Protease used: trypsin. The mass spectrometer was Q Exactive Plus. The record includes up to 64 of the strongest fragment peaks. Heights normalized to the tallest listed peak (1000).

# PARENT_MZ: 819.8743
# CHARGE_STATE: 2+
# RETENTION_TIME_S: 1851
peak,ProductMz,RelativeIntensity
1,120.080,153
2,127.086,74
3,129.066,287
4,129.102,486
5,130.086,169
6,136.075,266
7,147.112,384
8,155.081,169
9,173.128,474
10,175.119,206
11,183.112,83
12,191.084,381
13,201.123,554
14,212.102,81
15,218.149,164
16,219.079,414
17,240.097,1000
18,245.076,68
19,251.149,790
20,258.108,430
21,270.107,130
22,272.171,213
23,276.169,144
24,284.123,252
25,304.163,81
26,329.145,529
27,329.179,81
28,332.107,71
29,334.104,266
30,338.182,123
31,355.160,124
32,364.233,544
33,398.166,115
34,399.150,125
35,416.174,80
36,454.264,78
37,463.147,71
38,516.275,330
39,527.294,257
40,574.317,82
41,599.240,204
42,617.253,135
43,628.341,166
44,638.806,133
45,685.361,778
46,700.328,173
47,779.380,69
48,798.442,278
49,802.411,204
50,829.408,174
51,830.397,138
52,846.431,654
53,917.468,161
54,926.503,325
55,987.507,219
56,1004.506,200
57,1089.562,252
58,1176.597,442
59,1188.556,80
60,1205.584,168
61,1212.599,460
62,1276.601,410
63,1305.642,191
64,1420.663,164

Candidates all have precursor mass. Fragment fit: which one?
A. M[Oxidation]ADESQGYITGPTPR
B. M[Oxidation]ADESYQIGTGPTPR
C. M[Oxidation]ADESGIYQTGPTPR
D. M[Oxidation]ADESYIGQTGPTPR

Answer: B
Matched b and y ions per candidate: 11 for A, 14 for B, 11 for C and 12 for D.

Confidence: 99%
Peak annotations:
y7	685.361
y11	1176.597
b2	219.079
a2	191.084
y9	926.503
y8	798.442
Y immonium	136.075
b3	334.104
y5	527.294
y10	1089.562
y2	272.171
y1	175.119
y12	1305.642
b2-64	155.081
y6	628.341
y13	1420.663
b3-64	270.107
b4-64	399.150
int. IGTG	329.179
b4	463.147
int. DES	332.107